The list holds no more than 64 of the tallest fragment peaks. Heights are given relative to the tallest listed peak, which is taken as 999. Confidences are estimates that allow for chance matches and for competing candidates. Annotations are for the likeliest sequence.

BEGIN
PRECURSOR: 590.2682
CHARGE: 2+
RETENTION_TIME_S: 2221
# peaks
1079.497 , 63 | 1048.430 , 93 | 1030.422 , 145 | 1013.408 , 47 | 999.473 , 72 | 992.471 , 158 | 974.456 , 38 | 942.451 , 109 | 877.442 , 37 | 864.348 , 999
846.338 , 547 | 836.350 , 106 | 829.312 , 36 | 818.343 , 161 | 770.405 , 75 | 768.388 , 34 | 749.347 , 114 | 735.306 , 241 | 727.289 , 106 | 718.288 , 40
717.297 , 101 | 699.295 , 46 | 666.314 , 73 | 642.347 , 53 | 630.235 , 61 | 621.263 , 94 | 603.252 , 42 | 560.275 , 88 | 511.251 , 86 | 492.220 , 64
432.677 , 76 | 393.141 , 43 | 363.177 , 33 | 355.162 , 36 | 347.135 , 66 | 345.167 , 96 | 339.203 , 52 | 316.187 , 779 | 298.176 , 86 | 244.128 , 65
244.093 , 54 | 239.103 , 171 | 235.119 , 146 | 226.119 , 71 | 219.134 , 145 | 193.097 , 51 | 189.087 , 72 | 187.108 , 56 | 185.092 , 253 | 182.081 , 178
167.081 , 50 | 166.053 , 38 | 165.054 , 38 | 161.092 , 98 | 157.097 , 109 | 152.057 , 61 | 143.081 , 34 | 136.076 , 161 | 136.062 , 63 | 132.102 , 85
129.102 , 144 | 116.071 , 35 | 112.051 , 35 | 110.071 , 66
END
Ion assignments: 110.071 (H immonium), 132.102 (y1), 157.097 (internal PS-CO), 167.081 (internal PS-H2O), 185.092 (internal PS), 219.134 (y2), 226.119 (internal PQ), 235.119 (b2), 244.093 (internal EN), 298.176 (y3-H2O), 316.187 (y3), 345.167 (b3-H2O), 355.162 (internal PQE), 363.177 (b3), 432.677 (b7++), 492.220 (b4), 603.252 (b5-H2O), 621.263 (b5), 717.297 (b6-H2O), 727.289 (internal PQEENE), 735.306 (b6), 836.350 (a7), 846.338 (b7-H2O), 864.348 (b7), 1030.422 (b9-H2O), 1048.430 (b9)
Candidates, best first:
#1 HPQEENEPSL: 99%
Mods: none
Molecular formula: C49H74N14O20
Theoretical neutral mass: 1178.5204 Da
Precursor mass error: +1.2 ppm
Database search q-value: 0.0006

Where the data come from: The material is from Homo sapiens. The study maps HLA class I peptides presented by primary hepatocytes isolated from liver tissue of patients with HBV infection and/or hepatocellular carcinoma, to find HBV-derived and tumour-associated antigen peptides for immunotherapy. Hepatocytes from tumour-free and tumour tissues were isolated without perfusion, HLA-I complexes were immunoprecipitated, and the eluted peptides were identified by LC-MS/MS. Experimental condition: extract: HLA-I bound peptides (immunoprecipitation). Protease digestion: not performed. MS/MS on Orbitrap Fusion Lumos, fragmentation by HCD.